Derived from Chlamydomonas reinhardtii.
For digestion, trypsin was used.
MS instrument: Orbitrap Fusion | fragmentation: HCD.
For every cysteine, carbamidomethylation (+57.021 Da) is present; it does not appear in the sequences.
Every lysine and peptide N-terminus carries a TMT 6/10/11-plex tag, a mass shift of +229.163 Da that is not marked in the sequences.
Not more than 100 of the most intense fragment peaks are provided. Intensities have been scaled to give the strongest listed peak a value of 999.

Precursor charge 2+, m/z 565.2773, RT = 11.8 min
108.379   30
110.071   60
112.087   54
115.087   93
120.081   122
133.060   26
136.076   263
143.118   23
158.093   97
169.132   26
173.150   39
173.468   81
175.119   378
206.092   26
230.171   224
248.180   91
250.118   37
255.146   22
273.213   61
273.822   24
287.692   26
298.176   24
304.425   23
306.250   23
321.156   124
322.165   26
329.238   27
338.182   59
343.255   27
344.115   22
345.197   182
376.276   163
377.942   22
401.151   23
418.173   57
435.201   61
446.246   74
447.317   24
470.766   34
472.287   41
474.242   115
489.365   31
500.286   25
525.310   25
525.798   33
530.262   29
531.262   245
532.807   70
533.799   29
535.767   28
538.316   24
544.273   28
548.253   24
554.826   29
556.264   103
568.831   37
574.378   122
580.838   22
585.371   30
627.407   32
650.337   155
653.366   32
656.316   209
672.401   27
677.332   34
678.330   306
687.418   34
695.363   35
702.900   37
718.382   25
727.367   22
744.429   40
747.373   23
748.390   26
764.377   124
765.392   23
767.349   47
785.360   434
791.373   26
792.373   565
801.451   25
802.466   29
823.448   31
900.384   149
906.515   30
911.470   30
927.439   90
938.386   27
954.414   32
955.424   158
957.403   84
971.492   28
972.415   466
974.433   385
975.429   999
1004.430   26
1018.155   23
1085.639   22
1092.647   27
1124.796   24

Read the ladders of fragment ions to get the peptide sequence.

Precursor neutral mass is 1128.540 Da (m/z 565.2773, charge state 2+).

y ladder, read from the C-terminal end, beginning with water plus a proton (19.018):
y1 175.119: +156.101 = R
y2 338.182: +163.063 = Y
y 656.316: +318.134 = a gap of unknown composition
y 785.360: +129.044 = E
From: last y ion; to: whole peptide (MH+); difference: 344.19 = D with the terminal +229.16

The b series is read from the N-terminus and starts from a proton (1.007):
b1 345.197: +344.190 = D with the terminal +229.16
b2 474.242: +129.045 = E
b3 531.262: +57.020 = G
b4 678.330: +147.068 = F
b5 792.373: +114.043 = N
Step from the final b ion to the whole peptide (MH+ - H2O): 319.16 = possibly R + Y (order not shown)

Answer: the peptide is DEGFNYR, with calculated mass 1128.540 Da.

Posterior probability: 0.98
Ion assignments:
m/z 112.087: imm. R-NH3
m/z 120.081: imm. F
m/z 136.076: imm. Y
m/z 158.093: y(1)-NH3
m/z 175.119: y(1)
m/z 230.171: cleaved tag
m/z 321.156: y(2)-NH3
m/z 338.182: y(2)
m/z 345.197: b(1)
m/z 435.201: y(3)-NH3
m/z 446.246: a(2)
m/z 474.242: b(2)
m/z 531.262: b(3)
m/z 650.337: a(4)
m/z 656.316: y(5)
m/z 678.330: b(4)
m/z 764.377: a(5)
m/z 767.349: y(6)-H2O
m/z 785.360: y(6)
m/z 792.373: b(5)